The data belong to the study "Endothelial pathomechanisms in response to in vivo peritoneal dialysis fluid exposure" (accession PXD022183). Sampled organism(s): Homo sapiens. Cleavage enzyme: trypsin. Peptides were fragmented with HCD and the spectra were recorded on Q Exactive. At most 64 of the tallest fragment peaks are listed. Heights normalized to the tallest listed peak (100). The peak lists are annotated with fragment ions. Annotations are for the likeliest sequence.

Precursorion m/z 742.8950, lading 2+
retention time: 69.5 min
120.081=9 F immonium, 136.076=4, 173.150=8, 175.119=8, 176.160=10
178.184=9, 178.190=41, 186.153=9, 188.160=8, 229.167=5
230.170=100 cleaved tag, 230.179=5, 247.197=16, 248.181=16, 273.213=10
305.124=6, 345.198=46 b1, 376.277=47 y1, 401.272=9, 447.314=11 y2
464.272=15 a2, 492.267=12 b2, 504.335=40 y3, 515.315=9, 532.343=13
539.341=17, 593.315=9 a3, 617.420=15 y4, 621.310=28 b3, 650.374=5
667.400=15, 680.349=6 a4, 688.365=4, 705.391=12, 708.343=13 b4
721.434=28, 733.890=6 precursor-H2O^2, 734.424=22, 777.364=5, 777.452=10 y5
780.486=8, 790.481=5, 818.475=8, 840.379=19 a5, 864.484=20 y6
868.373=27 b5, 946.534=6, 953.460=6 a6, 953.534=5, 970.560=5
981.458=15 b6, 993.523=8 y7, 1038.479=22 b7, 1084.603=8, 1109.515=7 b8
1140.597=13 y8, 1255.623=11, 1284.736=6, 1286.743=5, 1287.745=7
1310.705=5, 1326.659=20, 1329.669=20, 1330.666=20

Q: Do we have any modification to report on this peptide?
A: Yes. To be listed: a TMT 6/10/11-plex tag on the N-terminus, carbamidomethylation on C5 and a TMT 6/10/11-plex tag on K9.

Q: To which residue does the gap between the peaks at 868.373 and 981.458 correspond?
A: The match is leucine or isoleucine (L/I): gap 113.085, residue mass 113.084.

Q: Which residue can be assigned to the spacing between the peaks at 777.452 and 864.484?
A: The separation is 87.032, consistent with serine (S) at residue mass 87.032.

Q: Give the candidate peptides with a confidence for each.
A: [+229.1629]-DFESC[+57.0215]LGAK[+229.1629] (0.99)

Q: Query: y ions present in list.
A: y1, y2, y3, y4, y5, y6, y7 and y8.